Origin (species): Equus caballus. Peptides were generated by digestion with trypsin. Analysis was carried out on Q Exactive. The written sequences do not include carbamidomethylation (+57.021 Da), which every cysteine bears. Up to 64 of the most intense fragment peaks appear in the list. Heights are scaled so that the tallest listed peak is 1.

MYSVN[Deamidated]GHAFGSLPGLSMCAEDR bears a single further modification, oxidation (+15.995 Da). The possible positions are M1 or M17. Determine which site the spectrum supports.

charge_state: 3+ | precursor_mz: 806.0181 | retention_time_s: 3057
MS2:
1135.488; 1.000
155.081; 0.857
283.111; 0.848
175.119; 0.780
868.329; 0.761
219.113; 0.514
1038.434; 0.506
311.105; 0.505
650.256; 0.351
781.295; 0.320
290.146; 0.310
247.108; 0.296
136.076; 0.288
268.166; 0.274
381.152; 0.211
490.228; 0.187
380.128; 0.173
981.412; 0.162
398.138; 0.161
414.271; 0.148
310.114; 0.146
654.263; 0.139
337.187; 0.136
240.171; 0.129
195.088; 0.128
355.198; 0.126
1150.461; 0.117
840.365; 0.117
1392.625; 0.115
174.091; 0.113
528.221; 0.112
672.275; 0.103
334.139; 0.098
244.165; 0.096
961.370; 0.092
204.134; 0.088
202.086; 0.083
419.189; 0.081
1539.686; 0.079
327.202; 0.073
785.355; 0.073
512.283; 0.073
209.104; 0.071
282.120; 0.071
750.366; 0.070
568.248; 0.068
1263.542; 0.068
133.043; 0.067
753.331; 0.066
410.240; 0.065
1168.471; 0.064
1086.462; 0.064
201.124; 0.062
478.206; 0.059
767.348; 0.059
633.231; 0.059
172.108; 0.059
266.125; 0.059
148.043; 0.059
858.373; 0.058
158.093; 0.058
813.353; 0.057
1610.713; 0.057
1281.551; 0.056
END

Result: site M1, M[Oxidation]YSVN[Deamidated]GHAFGSLPGLSMCAEDR. With the modification on M1 there is a fit to y7 at 868.329, y9 at 1038.434 and y10 at 1135.488; with it on M17 there is not.

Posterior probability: 90%
Peak assignments: 175.119 (y1) | 290.146 (y2) | 419.189 (y3) | 490.228 (y4) | 650.256 (y5) | 781.295 (y6) | 868.329 (y7) | 981.412 (y8) | 1038.434 (y9) | 1135.488 (y10) | 568.248 (y10^2) | 1392.625 (y13) | 1539.686 (y14) | 311.105 (b2) | 398.138 (b3) | 1168.471 (b11) | 1281.551 (b12) | 158.093 (y1-17) | 633.231 (y5-17) | 247.108 (b2-64) | 334.139 (b3-64) | 380.128 (b3-18) | 813.353 (b8-64) | 1150.461 (b11-18) | 1263.542 (b12-18) | 283.111 (a2) | 155.081 (internal PG) | 195.088 (internal GH) | 201.124 (internal SL) | 209.104 (internal HA) | 219.113 (internal AF) | 266.125 (internal GHA) | 268.166 (internal LPG) | 310.114 (internal N[Deamidated]GH) | 355.198 (internal GSLP) | 381.152 (internal N[Deamidated]GHA) | 133.043 (immonium C(cam)) | 136.076 (immonium Y)